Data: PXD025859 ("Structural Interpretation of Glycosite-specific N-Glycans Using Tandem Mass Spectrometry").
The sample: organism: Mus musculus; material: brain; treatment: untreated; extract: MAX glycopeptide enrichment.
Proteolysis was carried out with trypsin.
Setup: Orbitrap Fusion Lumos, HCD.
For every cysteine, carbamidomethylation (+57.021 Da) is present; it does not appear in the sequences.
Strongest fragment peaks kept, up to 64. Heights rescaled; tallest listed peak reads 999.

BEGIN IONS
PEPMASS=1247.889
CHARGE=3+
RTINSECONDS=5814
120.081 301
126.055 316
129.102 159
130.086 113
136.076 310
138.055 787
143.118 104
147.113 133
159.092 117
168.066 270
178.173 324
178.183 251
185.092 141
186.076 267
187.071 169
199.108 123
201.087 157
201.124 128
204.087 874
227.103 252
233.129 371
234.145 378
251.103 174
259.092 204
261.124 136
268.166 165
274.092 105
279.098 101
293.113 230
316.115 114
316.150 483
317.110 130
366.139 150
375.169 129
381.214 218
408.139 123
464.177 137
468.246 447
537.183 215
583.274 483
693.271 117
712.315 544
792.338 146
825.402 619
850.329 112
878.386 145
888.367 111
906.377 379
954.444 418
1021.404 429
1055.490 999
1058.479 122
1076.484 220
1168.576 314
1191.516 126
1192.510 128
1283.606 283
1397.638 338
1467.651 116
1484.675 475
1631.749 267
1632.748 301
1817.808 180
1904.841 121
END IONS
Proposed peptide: GLPYGGSCGGGIDGGGSSVTTSGEFSNDITELEDSFSK
Estimated probability: 99%
Modifications: only the fixed ones | Chemical formula: C156H237N41O64S | Calculated monoisotopic mass: 3740.6272 Da | Matched intensity: 62% | Cleavages seen: 21 of 37 | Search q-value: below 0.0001 | Measured neutral mass: 3740.645 Da | Order taken from the database: G1-P3, Y4-C8, G11-I12, G14-T21, G23-E24
Fragment assignments:
147.113 → y1+ +K
234.145 → y2+ +S
381.214 → y3+ +F
468.246 → y4+ +S
583.274 → y5+ +D
712.315 → y6+ +E
825.402 → y7+ +L
954.444 → y8+ +E
1055.490 → y9+ +T
1168.576 → y10+ +I
1283.606 → y11+ +D
1397.638 → y12+ +N
1484.675 → y13+ +S
1631.749 → y14+ +F
1817.808 → y16+ +GE
1904.841 → y17+ +S
268.166 → b3+ +GLP
792.338 → b8+
906.377 → b10+ +GG
1076.484 → b12+ +GI
1191.516 → b13+ +D
129.102 → y1-H2O+
130.086 → y1-NH3+
1467.651 → y13-NH3+
888.367 → b10-H2O+
1058.479 → b12-H2O+
143.118 → a2+
878.386 → a10+
187.071 → int GE
201.124 → int VT
233.129 → int PY-CO
261.124 → int PY
317.110 → int SND
375.169 → int PYGG
464.177 → int FSND
120.081 → immonium F
136.076 → immonium Y
1192.510 → b13+ M+1
1632.748 → y14+ M+1